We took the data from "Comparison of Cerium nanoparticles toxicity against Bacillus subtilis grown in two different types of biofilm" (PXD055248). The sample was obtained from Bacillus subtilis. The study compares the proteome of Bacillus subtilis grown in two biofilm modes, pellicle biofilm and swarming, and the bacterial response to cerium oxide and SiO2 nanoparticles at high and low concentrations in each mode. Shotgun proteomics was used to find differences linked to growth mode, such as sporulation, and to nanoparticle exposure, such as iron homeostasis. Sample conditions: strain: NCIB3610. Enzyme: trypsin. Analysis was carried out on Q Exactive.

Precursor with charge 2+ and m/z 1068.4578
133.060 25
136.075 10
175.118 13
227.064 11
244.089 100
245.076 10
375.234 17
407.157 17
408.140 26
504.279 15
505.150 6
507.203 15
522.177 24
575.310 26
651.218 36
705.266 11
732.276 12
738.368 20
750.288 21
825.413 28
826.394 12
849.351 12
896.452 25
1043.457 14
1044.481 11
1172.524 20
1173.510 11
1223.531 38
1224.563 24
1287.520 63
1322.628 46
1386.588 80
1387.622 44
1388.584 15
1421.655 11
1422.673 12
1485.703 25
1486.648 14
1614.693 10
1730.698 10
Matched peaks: {"175.12": "y_1 +R", "375.23": "y_3 +SL", "504.28": "y_4 +E", "575.31": "y_5 +A", "738.37": "y_6 +Y", "825.41": "y_7 +S", "896.45": "y_8 +A", "1043.46": "y_9 +M[Oxidation]", "1172.52": "y_10 +E", "1287.52": "y_11 +D", "1386.59": "y_12 +V", "1485.70": "y_13 +V", "1614.69": "y_14 +E", "244.09": "b_2 +DQ", "407.16": "b_3 +Y", "522.18": "b_4 +D", "651.22": "b_5 +E", "750.29": "b_6 +V", "849.35": "b_7 +V", "227.06": "b_2-NH3", "505.15": "b_4-NH3", "732.28": "b_6-H2O", "245.08": "DE internal", "408.14": "YDE internal", "507.20": "YDEV internal", "136.08": "immonium Y"}
Proposed sequence: DQYDEVVDEM[Oxidation]ASYAESLR
Probability: 99%
Modifications: oxidation on M10; Matched intensity: 70%; Bond coverage: 15 of 17; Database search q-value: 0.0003; From protein: Putative aldehyde dehydrogenase DhaS (dhaS, O34660); Organism: Bacillus subtilis